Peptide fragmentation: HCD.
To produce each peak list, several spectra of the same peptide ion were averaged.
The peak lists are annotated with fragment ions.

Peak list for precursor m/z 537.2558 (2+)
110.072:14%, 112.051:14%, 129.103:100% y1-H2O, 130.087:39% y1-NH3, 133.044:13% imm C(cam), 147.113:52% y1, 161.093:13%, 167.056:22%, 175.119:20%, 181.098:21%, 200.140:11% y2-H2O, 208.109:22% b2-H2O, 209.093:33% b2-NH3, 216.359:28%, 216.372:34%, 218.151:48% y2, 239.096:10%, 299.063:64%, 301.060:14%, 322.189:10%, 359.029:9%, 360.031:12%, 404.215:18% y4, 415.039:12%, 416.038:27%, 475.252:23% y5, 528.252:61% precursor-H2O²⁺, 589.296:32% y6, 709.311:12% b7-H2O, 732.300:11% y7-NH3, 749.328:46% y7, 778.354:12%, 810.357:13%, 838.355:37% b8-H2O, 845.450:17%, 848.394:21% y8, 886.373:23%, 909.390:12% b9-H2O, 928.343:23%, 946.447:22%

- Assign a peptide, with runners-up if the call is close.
  #1 QPVC(cam)NAGEAK (confidence 99%)

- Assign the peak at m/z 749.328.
  The peak at m/z 749.328 is the ion y7, which here means the last 7 residues (CNAGEAK), charge 1+.